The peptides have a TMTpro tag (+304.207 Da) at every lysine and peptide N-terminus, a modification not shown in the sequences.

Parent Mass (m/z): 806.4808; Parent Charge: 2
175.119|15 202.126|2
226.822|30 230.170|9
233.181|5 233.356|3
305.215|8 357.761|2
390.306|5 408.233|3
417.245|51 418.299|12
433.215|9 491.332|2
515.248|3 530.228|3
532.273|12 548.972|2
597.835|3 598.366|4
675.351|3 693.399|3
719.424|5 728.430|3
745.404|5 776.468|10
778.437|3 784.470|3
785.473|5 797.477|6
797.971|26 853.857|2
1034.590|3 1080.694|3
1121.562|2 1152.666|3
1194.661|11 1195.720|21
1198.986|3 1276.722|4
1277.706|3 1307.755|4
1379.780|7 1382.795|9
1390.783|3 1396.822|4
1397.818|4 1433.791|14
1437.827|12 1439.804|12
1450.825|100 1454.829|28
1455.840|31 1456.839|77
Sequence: ITKEDIER
Match confidence: 0.80
Lower-ranked matches: -
Fragment ions: y1 at 175.119; cleaved tag at 305.215; a1 at 390.306; y3 at 417.245; b1 at 418.299; y4-NH3 at 515.248; y4 at 532.273; y7++ at 597.835; b5++ at 598.366; b7++ at 719.424; parent-H2O++ at 797.477; parent-NH3++ at 797.971; b4 at 1080.694; y7 at 1194.661; b5 at 1195.720; b7 at 1437.827

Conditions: Digest: trypsin. The mass spectrometer used for acquisition was Orbitrap Fusion Lumos.